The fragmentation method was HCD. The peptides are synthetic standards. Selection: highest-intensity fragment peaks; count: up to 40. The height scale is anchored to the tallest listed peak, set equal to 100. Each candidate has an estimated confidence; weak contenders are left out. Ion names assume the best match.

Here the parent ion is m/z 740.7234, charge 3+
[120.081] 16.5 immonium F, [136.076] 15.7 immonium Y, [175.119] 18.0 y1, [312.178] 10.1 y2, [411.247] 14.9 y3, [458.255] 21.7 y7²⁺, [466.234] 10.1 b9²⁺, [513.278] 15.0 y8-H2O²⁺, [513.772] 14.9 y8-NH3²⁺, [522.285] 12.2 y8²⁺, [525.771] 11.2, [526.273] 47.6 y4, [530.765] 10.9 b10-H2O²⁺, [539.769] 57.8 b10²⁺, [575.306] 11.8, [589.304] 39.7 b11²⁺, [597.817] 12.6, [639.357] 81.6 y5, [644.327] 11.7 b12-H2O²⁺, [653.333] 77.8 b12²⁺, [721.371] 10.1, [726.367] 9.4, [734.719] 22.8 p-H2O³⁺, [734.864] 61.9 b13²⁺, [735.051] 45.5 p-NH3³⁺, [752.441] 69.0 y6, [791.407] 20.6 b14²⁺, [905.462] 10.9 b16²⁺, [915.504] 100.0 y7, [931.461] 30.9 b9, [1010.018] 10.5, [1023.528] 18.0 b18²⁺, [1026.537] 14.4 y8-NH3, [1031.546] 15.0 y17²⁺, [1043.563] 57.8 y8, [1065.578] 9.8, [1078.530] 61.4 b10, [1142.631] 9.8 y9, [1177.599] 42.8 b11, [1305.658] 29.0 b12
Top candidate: TGSGVRFPEFVQYLLDVHR (confidence 0.99)
Chemical formula: C102H154N28O28; Theoretical neutral mass: 2219.1487 Da; Explained intensity: 94%; Bond coverage: 11 of 18; Order taken from the database: T1-G2, S3-E9